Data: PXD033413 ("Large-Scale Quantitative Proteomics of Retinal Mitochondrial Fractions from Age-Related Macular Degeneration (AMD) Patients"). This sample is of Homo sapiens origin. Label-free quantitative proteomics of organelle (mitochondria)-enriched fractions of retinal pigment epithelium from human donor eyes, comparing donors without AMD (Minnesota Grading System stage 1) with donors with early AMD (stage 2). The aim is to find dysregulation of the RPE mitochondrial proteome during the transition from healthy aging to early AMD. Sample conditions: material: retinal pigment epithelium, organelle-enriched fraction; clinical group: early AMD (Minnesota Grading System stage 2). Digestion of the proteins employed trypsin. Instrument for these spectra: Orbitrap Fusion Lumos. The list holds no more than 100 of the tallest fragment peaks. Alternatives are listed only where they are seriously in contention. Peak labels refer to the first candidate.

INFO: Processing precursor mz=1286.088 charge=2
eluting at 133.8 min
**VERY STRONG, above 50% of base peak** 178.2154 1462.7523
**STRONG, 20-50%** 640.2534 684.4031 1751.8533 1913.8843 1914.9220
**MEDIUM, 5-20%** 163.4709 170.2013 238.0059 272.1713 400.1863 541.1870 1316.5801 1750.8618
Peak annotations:
mz,ion
272.17,y2
541.19,b5-H2O
640.25,b6-H2O
684.40,y6
1462.75,y12
1750.86,y14
1751.85,y14 isotope
1913.88,y15
Assignment: EEDGQVYC[+57.0215]QPEFLYEGLELPR
Conf.: 0.90
PTMs: carbamidomethylation on C8
Theoretical neutral mass: 2570.1635 Da
Backbone bonds with an ion: 5 of 20
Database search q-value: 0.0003
Source protein: Beta,beta-carotene 15,15'-dioxygenase (BCO1, Q9HAY6)
Position in protein: 388-408
Observed mass: 2570.161 Da
Order taken from the database: E1-V6, C8-Q9, P10-E15, G16-L19, P20-R21